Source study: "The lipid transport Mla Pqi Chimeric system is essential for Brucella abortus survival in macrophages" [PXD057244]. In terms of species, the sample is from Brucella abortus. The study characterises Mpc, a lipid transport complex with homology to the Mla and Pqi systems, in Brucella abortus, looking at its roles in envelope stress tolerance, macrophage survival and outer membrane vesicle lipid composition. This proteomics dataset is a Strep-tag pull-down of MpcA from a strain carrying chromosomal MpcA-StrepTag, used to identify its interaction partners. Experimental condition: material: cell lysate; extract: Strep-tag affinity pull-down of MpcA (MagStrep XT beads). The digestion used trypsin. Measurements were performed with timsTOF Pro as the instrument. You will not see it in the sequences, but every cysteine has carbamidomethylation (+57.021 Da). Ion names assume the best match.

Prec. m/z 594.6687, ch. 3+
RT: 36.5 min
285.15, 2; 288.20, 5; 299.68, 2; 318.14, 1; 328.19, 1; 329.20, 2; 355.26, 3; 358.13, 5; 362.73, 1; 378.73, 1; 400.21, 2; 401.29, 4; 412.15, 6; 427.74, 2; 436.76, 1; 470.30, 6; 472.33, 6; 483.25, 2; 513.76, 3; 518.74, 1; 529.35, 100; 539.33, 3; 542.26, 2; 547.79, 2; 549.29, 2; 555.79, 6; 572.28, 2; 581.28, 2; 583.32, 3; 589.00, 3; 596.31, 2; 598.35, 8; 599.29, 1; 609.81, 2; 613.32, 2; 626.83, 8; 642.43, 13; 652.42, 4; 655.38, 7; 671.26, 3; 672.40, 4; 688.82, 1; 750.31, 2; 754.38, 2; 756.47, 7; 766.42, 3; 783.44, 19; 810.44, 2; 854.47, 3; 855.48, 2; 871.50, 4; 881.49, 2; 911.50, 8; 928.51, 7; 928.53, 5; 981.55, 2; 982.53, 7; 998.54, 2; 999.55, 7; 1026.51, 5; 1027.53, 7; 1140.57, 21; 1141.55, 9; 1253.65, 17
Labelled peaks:
529.35,y5
1140.57,b11
783.44,b7
1253.65,b12
642.43,y6
598.35,b5
911.50,b9
756.47,y7
982.53,y10-NH3
999.55,y10
655.38,b6
470.30,b4
472.33,y4
555.79,y11-NH3++
928.53,y9
288.20,y2
358.13,AGDN internal
1026.51,b10
871.50,y8
401.29,y3
589.00,precursor-NH3+++
355.26,b3
854.47,b8
513.76,b10++
766.42,b7-NH3
427.74,b8++
299.68,b5++
981.55,y10-H2O
285.15,NIG internal
328.19,b6++
Interpretation: KLLDQGQAGDNIGALIR, probability 0.99
Explained intensity: 74% | Bond coverage: 13 of 16 | Protein: Elongation factor Tu (tuf1, Q2YM08) | Position in protein: 261-277 | Protein's organism: Brucella abortus | Neutral mass: 1780.984 Da